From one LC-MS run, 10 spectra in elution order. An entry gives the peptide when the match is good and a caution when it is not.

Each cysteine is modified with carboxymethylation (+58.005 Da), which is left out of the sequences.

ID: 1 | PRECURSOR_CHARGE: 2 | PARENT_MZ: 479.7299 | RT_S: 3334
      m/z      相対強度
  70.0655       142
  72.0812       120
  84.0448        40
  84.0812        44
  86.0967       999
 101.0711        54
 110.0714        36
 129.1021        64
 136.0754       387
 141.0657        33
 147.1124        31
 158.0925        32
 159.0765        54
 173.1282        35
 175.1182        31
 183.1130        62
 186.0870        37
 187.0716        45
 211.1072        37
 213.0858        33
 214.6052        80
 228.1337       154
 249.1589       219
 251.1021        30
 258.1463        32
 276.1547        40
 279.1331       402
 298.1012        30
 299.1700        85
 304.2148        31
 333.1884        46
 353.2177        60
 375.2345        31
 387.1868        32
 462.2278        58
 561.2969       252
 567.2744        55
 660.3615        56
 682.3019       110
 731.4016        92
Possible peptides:
- LYDYQEK [65%]
Fragment annotation: 147.1124 -> y1, 276.1547 -> y2, 567.2744 -> y4, 682.3019 -> y5, 129.1021 -> y1-H2O, 258.1463 -> y2-H2O, 387.1868 -> y3-NH3, 249.1589 -> a2, 84.0448 -> imm. E-H2O, 84.0812 -> imm. K-NH3, 86.0967 -> imm. L/I, 101.0711 -> imm. Q, 136.0754 -> imm. Y

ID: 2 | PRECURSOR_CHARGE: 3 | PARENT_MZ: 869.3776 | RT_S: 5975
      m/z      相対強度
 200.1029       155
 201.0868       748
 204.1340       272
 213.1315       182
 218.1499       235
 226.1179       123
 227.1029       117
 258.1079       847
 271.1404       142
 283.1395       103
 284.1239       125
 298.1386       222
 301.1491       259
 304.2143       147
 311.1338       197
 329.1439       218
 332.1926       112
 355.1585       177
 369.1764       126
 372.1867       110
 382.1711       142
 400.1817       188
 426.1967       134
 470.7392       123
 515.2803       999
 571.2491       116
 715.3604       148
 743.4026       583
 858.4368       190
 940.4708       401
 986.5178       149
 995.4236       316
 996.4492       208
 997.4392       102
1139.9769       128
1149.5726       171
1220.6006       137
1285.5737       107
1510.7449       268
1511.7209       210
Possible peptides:
- AEGAAAEEEGT[+79.9663]PKESEPQAEPAEAK [75%]
Fragment annotation: 218.1499 -> y2, 515.2803 -> y5, 715.3604 -> y7, 940.4708 -> y9, 470.7392 -> y9^2, 1510.7449 -> y14, 201.0868 -> b2, 258.1079 -> b3, 329.1439 -> b4, 400.1817 -> b5, 995.4236 -> y18-NH3^2, 311.1338 -> b4-H2O, 382.1711 -> b5-H2O, 997.4392 -> b20-H3PO4^2, 301.1491 -> a4, 372.1867 -> a5, 200.1029 -> int. QA, 226.1179 -> int. PQ, 227.1029 -> int. EP, 271.1404 -> int. GAAA, 298.1386 -> int. AEP, 355.1585 -> int. EPQ, 369.1764 -> int. AEPA, 426.1967 -> int. EPQA

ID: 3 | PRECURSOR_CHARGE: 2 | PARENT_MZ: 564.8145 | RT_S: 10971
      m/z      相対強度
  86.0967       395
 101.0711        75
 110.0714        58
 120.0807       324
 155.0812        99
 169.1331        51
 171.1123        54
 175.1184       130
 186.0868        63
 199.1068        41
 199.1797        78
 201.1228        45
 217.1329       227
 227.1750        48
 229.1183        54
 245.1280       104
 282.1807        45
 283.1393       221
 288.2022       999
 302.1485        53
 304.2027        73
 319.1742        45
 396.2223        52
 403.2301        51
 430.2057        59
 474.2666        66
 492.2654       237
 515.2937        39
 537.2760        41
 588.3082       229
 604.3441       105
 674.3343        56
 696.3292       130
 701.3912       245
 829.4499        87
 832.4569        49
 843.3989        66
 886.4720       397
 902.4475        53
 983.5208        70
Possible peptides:
- ILEVHQFSR [70%]
Fragment annotation: 175.1184 -> y1, 537.2760 -> y4, 674.3343 -> y5, 902.4475 -> y7, 227.1750 -> b2, 199.1797 -> a2, 86.0967 -> imm. L/I, 101.0711 -> imm. Q, 110.0714 -> imm. H, 120.0807 -> imm. F

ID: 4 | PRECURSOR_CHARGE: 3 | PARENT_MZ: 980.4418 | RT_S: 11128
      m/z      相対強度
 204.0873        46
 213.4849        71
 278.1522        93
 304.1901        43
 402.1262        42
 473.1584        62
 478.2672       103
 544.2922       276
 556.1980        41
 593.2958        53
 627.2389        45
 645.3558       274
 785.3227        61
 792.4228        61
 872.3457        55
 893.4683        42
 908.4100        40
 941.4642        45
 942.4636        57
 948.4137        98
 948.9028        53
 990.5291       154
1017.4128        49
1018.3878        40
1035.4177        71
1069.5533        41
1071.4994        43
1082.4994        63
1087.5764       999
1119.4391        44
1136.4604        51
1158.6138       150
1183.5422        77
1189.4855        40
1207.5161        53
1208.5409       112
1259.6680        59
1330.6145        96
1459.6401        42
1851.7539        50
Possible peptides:
- VM[+15.9949]HASGDASYTAGDGGDATAPPTFPGASSVK selected as M+1 [90%]
Fragment annotation: 645.3558 -> y7, 792.4228 -> y8, 893.4683 -> y9, 990.5291 -> y10, 1087.5764 -> y11, 544.2922 -> y11^2, 1158.6138 -> y12, 1259.6680 -> y13, 785.3227 -> b8, 872.3457 -> b9, 1035.4177 -> b10, 1136.4604 -> b11, 1207.5161 -> b12, 1851.7539 -> b20, 1069.5533 -> y11-H2O, 1017.4128 -> b10-H2O, 1189.4855 -> b12-H2O

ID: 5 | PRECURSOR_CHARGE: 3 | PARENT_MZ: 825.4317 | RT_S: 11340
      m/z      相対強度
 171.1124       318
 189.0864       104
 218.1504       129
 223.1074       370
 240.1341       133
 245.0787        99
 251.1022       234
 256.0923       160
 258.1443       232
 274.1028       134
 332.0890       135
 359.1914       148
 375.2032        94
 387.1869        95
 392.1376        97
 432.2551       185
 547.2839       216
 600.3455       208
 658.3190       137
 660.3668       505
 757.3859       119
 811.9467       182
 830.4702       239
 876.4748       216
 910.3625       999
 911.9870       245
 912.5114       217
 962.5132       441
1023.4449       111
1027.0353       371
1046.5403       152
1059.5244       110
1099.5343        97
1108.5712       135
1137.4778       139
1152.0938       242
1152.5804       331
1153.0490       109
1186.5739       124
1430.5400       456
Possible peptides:
- GLSYETAESVRPVGQLADRPEAK selected as M+1 [90%]
Fragment annotation: 218.1504 -> y2, 600.3455 -> y5, 811.9467 -> y15^2, 876.4748 -> y16^2, 911.9870 -> y17^2, 962.5132 -> y18^2, 1027.0353 -> y19^2, 1108.5712 -> y20^2, 1152.0938 -> y21^2, 171.1124 -> b2, 258.1443 -> b3, 240.1341 -> b3-H2O, 387.1869 -> int. AESV

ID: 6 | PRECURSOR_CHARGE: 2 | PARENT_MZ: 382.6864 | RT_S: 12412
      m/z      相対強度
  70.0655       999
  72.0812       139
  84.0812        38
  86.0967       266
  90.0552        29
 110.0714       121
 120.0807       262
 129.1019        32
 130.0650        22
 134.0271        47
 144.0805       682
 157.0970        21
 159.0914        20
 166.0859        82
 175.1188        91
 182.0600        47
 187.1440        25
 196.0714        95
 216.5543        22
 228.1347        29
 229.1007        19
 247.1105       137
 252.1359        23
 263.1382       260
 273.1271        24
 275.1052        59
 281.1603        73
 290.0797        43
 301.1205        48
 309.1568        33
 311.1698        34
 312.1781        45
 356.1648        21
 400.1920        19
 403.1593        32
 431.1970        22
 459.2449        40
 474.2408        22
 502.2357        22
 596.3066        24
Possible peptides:
- CLVGAPF [30%]
Fragment annotation: 166.0859 -> y1, 263.1382 -> y2, 275.1052 -> b2, 431.1970 -> b4, 502.2357 -> b5, 356.1648 -> b3-H2O, 134.0271 -> a1, 247.1105 -> a2, 474.2408 -> a5, 129.1019 -> int. VG-CO, 157.0970 -> int. VG, 228.1347 -> int. VGA, 70.0655 -> imm. P, 72.0812 -> imm. V, 86.0967 -> imm. L/I, 120.0807 -> imm. F

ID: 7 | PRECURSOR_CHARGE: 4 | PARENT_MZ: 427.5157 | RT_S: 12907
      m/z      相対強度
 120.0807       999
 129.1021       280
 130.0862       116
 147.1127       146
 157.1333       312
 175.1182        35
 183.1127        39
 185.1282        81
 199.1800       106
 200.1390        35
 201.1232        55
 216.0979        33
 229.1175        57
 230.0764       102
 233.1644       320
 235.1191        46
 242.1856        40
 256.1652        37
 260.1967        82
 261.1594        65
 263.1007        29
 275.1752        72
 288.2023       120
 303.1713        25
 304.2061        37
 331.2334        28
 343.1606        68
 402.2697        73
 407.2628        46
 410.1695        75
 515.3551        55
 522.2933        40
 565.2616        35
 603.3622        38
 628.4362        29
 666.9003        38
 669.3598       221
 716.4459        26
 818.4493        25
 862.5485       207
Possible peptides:
- FILDNLKPHLLAALK selected as M+1 [99%]
Fragment annotation: 147.1127 -> y1, 260.1967 -> y2, 331.2334 -> y3, 402.2697 -> y4, 515.3551 -> y5, 628.4362 -> y6, 862.5485 -> y8, 666.9003 -> y12^2, 261.1594 -> b2, 129.1021 -> y1-H2O, 130.0862 -> y1-NH3, 242.1856 -> y2-H2O, 233.1644 -> a2, 157.1333 -> int. LA-CO, 185.1282 -> int. LA, 201.1232 -> int. LD-CO, 229.1175 -> int. LD, 230.0764 -> int. DN, 235.1191 -> int. PH, 256.1652 -> int. LAA, 343.1606 -> int. LDN, 603.3622 -> int. PHLLAA, 120.0807 -> imm. F

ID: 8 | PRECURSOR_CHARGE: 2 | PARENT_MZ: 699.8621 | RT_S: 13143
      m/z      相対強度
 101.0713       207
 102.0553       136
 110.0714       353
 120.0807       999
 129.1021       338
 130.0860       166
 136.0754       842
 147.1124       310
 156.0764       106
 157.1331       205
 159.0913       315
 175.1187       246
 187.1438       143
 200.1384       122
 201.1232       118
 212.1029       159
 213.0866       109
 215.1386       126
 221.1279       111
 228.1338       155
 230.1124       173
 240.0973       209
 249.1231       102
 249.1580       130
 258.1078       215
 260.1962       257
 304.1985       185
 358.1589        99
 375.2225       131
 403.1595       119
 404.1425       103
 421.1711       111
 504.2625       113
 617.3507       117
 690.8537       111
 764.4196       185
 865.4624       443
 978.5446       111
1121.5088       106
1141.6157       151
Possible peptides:
- QEYITFLEDLK [99%]
Fragment annotation: 147.1124 -> y1, 260.1962 -> y2, 375.2225 -> y3, 504.2625 -> y4, 617.3507 -> y5, 764.4196 -> y6, 865.4624 -> y7, 978.5446 -> y8, 1141.6157 -> y9, 258.1078 -> b2, 421.1711 -> b3, 129.1021 -> y1-H2O, 130.0860 -> y1-NH3, 240.0973 -> b2-H2O, 403.1595 -> b3-H2O, 404.1425 -> b3-NH3, 1121.5088 -> b9-H2O, 101.0713 -> a1, 230.1124 -> a2, 690.8537 -> p-H2O^2, 187.1438 -> int. IT-CO, 215.1386 -> int. IT, 221.1279 -> int. TF-CO, 249.1231 -> int. TF, 358.1589 -> int. LED, 102.0553 -> imm. E, 120.0807 -> imm. F, 136.0754 -> imm. Y

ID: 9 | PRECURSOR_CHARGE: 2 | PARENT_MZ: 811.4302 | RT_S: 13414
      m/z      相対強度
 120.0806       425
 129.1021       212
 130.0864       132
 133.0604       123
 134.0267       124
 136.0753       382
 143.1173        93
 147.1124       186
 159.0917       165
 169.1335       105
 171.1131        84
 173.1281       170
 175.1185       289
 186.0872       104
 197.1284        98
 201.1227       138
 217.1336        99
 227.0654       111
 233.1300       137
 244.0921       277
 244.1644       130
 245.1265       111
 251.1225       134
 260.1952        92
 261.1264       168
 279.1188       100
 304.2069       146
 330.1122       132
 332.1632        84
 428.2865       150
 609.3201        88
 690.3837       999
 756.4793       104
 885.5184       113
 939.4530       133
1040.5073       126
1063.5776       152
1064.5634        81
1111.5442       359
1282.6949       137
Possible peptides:
- M[+15.9949]LANLGFTDILLER [35%]
- VIQAM[+15.9949]NHRNNAIPK [15%]
Different peptides fit this precursor.
Fragment annotation for the leading candidate: 175.1185 -> y1, 1063.5776 -> y9, 261.1264 -> b2, 332.1632 -> b3, 197.1284 -> b2-CH4SO, 233.1300 -> a2, 120.0806 -> imm. F

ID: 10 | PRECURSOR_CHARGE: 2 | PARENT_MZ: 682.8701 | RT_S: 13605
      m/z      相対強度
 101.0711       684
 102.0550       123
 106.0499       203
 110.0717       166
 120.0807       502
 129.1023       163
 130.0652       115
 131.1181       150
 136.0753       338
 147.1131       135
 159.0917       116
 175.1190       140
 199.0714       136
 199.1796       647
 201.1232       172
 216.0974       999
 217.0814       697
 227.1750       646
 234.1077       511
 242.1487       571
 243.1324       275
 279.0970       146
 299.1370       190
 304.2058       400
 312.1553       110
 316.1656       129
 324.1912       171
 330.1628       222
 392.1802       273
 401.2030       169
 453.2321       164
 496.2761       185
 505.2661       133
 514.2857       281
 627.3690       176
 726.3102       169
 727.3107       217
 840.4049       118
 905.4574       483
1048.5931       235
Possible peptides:
- LLASEIYDILQS [99%]
Fragment annotation: 106.0499 -> y1, 234.1077 -> y2, 227.1750 -> b2, 514.2857 -> b5, 627.3690 -> b6, 905.4574 -> b8, 216.0974 -> y2-H2O, 217.0814 -> y2-NH3, 330.1628 -> y3-NH3, 496.2761 -> b5-H2O, 199.1796 -> a2, 242.1487 -> int. LQ, 243.1324 -> int. EI, 279.0970 -> int. YD, 392.1802 -> int. IYD, 401.2030 -> int. LASE, 505.2661 -> int. IYDI, 101.0711 -> imm. Q, 102.0550 -> imm. E, 136.0753 -> imm. Y

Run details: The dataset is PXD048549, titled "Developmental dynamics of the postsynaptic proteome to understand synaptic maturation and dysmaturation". Species listed for the study: Callithrix jacchus and Mus musculus. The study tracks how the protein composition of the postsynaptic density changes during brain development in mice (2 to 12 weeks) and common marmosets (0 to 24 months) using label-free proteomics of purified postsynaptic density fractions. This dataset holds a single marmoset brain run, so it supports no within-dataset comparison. Postsynaptic density purified by differential and sucrose gradient centrifugation; reduction, carboxymethylation, desalting, trypsin digestion; nano-LC C18 250 min gradient on Q Exactive HF-X, positive mode, top-10 data-dependent acquisition, label-free quantification. The sample: health: normal; time: adult; extract: postsynaptic density fraction. The digest was prepared with trypsin. Fragmentation: HCD; instrument: Q Exactive HF-X.